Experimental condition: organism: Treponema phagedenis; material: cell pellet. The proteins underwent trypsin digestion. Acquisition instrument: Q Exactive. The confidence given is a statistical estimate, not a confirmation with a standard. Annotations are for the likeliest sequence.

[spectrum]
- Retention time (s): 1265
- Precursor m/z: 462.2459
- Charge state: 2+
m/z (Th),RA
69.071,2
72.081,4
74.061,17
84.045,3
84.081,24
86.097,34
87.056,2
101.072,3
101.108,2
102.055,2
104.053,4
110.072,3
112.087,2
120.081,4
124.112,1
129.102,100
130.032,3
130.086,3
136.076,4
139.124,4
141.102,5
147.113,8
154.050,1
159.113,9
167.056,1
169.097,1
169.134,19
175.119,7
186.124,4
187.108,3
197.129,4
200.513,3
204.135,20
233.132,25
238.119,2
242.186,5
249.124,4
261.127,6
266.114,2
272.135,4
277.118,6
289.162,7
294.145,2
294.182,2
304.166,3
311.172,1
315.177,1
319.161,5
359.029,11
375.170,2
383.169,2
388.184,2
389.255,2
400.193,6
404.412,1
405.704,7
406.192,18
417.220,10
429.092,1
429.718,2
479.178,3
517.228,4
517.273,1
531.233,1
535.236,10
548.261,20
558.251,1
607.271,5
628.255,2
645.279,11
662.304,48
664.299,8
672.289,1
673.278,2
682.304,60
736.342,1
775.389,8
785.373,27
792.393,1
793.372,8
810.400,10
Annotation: 147.11 (y(1)), 204.14 (y(2)), 319.16 (y(3)), 406.19 (y(4)), 535.24 (y(5)), 682.30 (y(6)), 810.40 (y(7)), 405.70 (y(7)++), 242.19 (b(2)), 389.26 (b(3)), 129.10 (y(1)-H2O), 130.09 (y(1)-NH3), 186.12 (y(2)-H2O), 187.11 (y(2)-NH3), 388.18 (y(4)-H2O), 517.23 (y(5)-H2O), 664.30 (y(6)-H2O), 792.39 (y(7)-H2O), 793.37 (y(7)-NH3), 479.18 (FESD internal), 84.05 (imm E-H2O), 84.08 (imm K-NH3), 86.10 (imm L/I), 101.11 (imm K), 102.06 (imm E), 120.08 (imm F)
Putative peptide: IKFESDGK
Probability correct: 99%
Modifications: none
Chemical formula: C41H66N10O14
Theoretical neutral mass: 922.4760 Da
Matched intensity: 52%
Cleavages seen: 7 of 7
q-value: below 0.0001
Protein match: META domain-containing protein (FUT82_14240, A0A0B7GWS9)
Position in protein: 71-78
Observed mass: 922.477 Da
Probably mixed in: M[+15.9949]LNMQNR, 2+, precursor 461.72. Ions: 175.12 (y(1)), 261.13 (b(2)), 289.16 (y(2)), 375.17 (b(3)), 417.22 (y(3)), 548.26 (y(4)), 662.30 (y(5)), 775.39 (y(6))